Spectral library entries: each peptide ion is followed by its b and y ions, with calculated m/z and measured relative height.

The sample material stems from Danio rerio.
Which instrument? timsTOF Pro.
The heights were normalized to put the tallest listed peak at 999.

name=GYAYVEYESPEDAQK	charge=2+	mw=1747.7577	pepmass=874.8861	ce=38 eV
#Peak m/z  I  Annotation
292.129  999  b3
455.193  729  b4
687.331  503  y6
590.278  443  y5
975.409  443  b8
275.171  390  y2
846.367  315  b7
903.405  270  y8
1294.580  270  y11
554.261  263  b5
774.363  263  y7
1066.469  263  y9
221.092  218  b2
1457.643  203  y12
346.208  195  y3
461.235  195  y4
683.304  158  b6
1159.494  143  b10
1195.511  135  y10
1062.442  68  b9
//

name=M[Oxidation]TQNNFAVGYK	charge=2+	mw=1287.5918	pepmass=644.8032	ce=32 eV
#Peak m/z  I  Annotation
367.198  999  y3
466.266  497  y4
912.457  267  y8
310.176  235  y2
377.149  235  b3
922.409  226  b8
798.414  207  y7
1141.564  203  y10
537.303  180  y5
249.090  170  b2
823.340  166  b7
684.372  161  y6
1040.516  157  y9
752.303  134  b6
605.235  124  b5
979.430  115  b9
491.192  106  b4
1142.494  55  b10
//

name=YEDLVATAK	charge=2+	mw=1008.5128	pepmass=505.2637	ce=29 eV
#Peak m/z  I  Annotation
717.414  999  y7
390.235  509  y4
846.457  351  y8
218.150  317  y2
408.140  317  b3
293.113  292  b2
489.303  247  y5
521.224  208  b4
620.293  148  b5
602.387  139  y6
319.198  104  y3
//

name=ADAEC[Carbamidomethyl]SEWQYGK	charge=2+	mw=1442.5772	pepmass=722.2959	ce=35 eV
#Peak m/z  I  Annotation
367.198  999  y3
681.336  779  y5
258.108  636  b3
897.410  623  y7
1057.441  402  y8
387.151  396  b4
495.256  357  y4
547.182  350  b5
1240.458  292  b10
1077.394  285  b9
204.134  260  y2
634.214  227  b6
763.256  195  b7
949.336  175  b8
1257.521  130  y10
1186.483  71  y9
810.378  58  y6
//

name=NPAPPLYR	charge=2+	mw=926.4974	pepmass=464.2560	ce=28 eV
#Peak m/z  I  Annotation
645.372  999  y5
548.319  813  y4
716.409  259  y6
380.193  153  b4
283.140  130  b3
451.266  99  y3
212.103  95  b2
753.393  95  b7
813.462  80  y7
338.182  39  y2
//

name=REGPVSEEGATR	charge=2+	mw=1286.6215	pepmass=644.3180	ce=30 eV
#Peak m/z  I  Annotation
404.225  999  y4
440.225  826  b4
941.432  788  b9
749.342  692  y7
343.172  672  b3
533.268  653  y5
755.368  615  b7
626.326  596  b6
1113.517  596  b11
539.294  557  b5
286.151  423  b2
1002.485  346  y10
884.411  250  b8
945.464  211  y9
1131.528  192  y11
//

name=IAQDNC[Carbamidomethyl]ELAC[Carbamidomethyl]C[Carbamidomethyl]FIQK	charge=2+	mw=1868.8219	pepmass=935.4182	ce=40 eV
#Peak m/z  I  Annotation
855.385  999  y6
926.422  953  y7
702.288  837  b6
313.187  813  b3
1168.549  639  y9
542.257  581  b5
275.171  500  y2
428.214  441  b4
535.324  430  y4
695.354  418  y5
388.255  407  y3
831.330  325  b7
1015.451  267  b9
1175.482  163  b10
944.414  128  b8
1039.506  105  y8
//

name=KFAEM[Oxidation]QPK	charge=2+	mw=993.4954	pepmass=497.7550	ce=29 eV
#Peak m/z  I  Annotation
719.339  999  y6
347.208  833  b3
244.166  721  y2
623.286  647  b5
648.302  592  y5
519.260  537  y4
372.224  222  y3
276.171  185  b2
866.408  166  y7
//

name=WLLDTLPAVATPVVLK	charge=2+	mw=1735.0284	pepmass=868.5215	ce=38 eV
#Peak m/z  I  Annotation
300.171  999  b2
994.630  688  y10
413.255  603  b3
629.329  355  b5
656.434  329  y6
458.334  307  y4
528.282  307  b4
260.197  222  y2
555.386  200  y5
742.413  185  b6
897.577  174  y9
727.471  163  y7
359.265  137  y3
1107.714  137  y11
1208.761  137  y12
1323.788  96  y13
1009.572  78  b9
826.540  70  y8
1181.656  70  b11
910.503  48  b8
1549.956  44  y15
839.466  37  b7
//

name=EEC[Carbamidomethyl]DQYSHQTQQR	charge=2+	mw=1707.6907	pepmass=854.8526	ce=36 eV
#Peak m/z  I  Annotation
660.342  999  y5
884.433  976  y7
419.123  929  b3
534.150  743  b4
662.209  627  b5
1047.497  604  y8
532.284  534  y4
912.304  232  b7
1175.555  232  y9
797.401  209  y6
1290.582  209  y10
//

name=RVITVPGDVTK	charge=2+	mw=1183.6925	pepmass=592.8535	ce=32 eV
#Peak m/z  I  Annotation
838.478  999  b8
569.377  792  b5
347.229  431  y3
616.330  313  y6
470.309  301  b4
248.160  284  y2
369.261  233  b3
723.451  166  b7
256.177  155  b2
1038.594  152  b10
519.277  121  y5
462.256  118  y4
937.547  115  b9
715.398  86  y7
929.530  46  y9
666.430  29  b6
816.446  26  y8
//